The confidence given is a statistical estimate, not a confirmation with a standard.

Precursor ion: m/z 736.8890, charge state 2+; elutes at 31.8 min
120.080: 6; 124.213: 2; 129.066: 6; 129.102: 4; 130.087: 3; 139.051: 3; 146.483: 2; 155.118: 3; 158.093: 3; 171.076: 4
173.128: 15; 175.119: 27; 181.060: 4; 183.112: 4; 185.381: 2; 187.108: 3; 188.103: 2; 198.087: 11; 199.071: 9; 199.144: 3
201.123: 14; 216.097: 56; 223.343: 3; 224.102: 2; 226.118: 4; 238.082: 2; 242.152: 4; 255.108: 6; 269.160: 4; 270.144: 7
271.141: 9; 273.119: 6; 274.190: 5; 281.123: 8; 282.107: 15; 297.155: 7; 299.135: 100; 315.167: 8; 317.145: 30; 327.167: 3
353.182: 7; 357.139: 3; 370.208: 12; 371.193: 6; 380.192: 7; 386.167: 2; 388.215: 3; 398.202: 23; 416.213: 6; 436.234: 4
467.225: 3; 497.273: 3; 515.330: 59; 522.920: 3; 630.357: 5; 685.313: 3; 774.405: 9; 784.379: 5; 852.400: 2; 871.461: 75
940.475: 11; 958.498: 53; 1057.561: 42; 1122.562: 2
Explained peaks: 175.119 is y1+; 274.190 is y2+; 515.330 is y5+; 630.357 is y6+; 774.405 is y8+; 871.461 is y9+; 436.234 is y9++; 958.498 is y10+; 1057.561 is y11+; 216.097 is b2+; 317.145 is b3+; 416.213 is b4+; 158.093 is y1-NH3+; 940.475 is y10-H2O+; 198.087 is b2-H2O+; 199.071 is b2-NH3+; 299.135 is b3-H2O+; 398.202 is b4-H2O+; 497.273 is b5-H2O+; 188.103 is a2+; 173.128 is internal-TV-CO; 183.112 is internal-TV-H2O; 187.108 is internal-VS; 199.144 is internal-VV; 201.123 is internal-TV; 242.152 is internal-AAV; 297.155 is internal-NTV-H2O; 315.167 is internal-NTV; 357.139 is internal-PGSD
Putative IDs: {"TNTVVSPGSDAAVVR": 0.99}
PTMs: none
Monoisotopic mass: 1471.7631 Da
Cleavages seen: 10 of 14
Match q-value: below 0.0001
Source protein: Phosphoribosylformylglycinamidine synthase subunit PurL (purL, A0A0B6APX6)
Location: 436-450
Species: Priestia megaterium
Order taken from the database: T1-N2, G8-S9, A11-V13

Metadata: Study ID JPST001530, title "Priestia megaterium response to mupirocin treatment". Sample from Priestia megaterium NBRC 15308 = ATCC 14581. Proteomic analysis of Priestia megaterium cells on a Q Exactive mass spectrometer. Conditions of this sample: strain: NBRC 15308 (ATCC 14581). Protease: trypsin. Mass spectrometer: Q Exactive.